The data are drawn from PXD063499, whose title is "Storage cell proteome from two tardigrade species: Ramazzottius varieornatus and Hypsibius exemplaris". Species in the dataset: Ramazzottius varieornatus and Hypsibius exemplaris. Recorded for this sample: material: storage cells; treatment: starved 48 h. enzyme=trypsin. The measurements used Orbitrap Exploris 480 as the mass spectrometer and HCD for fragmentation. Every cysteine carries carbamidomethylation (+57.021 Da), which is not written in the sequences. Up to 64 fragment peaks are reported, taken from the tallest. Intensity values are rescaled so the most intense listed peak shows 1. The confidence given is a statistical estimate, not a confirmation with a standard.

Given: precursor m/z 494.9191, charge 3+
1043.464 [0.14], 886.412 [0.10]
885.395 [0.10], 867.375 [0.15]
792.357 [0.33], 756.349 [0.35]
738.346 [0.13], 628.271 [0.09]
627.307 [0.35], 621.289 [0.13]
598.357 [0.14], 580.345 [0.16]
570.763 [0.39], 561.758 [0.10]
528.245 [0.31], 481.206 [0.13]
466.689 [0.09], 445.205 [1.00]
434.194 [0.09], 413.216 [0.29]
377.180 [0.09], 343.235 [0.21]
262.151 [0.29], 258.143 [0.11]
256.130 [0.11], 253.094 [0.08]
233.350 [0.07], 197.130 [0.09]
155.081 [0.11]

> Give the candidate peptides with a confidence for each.
KLTPGTEEVDHEK (confident)

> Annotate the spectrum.
570.763 -> y10(2+), 756.349 -> y6, 627.307 -> y5, 528.245 -> y4, 413.216 -> y3, 343.235 -> b3, 580.345 -> b6-H2O, 867.375 -> y7-H2O, 598.357 -> b6, 1043.464 -> y9, 738.346 -> y6-H2O, 481.206 -> internal EVDH, 621.289 -> y11(2+), 258.143 -> y2-H2O, 155.081 -> internal PG, 256.130 -> internal TPG, 885.395 -> y7, 561.758 -> y10-H2O(2+), 434.194 -> y7-H2O(2+), 253.094 -> internal DH

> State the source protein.
RRM domain-containing protein (BV898_06904, A0A1W0WV47, Hypsibius exemplaris), residues 378 to 390.

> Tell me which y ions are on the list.
y3, y4, y5, y6, y7, y9, y10 and y11.